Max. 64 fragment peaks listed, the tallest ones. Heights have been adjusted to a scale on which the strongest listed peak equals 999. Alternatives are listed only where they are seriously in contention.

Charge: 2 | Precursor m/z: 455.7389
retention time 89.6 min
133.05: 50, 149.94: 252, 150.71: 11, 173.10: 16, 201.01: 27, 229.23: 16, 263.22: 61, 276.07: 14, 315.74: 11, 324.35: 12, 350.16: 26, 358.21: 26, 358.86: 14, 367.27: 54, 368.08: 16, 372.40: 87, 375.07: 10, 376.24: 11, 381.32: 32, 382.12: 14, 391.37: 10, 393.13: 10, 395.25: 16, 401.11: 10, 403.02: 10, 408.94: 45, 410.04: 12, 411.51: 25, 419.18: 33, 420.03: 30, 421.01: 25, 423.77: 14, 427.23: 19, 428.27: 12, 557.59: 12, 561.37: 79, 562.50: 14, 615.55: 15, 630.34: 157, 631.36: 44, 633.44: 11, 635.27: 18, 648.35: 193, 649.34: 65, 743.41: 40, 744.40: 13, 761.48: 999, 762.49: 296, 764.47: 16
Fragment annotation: {"149.94": "y1 +M", "263.22": "y2 +I", "350.16": "y3 +S", "561.37": "b5", "648.35": "b6 +S", "761.48": "b7 +I", "133.05": "y1-NH3", "630.34": "b6-H2O", "743.41": "b7-H2O", "372.40": "b7-H2O++", "562.50": "b5 13C", "649.34": "b6 13C", "762.49": "b7 13C"}
Peptide call: KFGDLSIM [high]
PTMs: none
Theoretical neutral mass: 909.4630 Da
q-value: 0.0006
Source protein: ATP synthase subunit d, mitochondrial (atp7, O94390)
Measured neutral mass: 909.463 Da
Order not fixed by the main ion series: K1-L5

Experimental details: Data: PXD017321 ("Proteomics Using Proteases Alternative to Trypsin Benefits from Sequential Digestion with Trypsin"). The sample originates from Schizosaccharomyces pombe OY26. Sample details: strain: oy26; material: whole cell lysate; extract: in-gel digest with GluC. Digestion enzyme: Glu-C. MS2 spectra: CID, acquired on LTQ Orbitrap Elite. The fragment scans are low resolution (about ±0.5 m/z).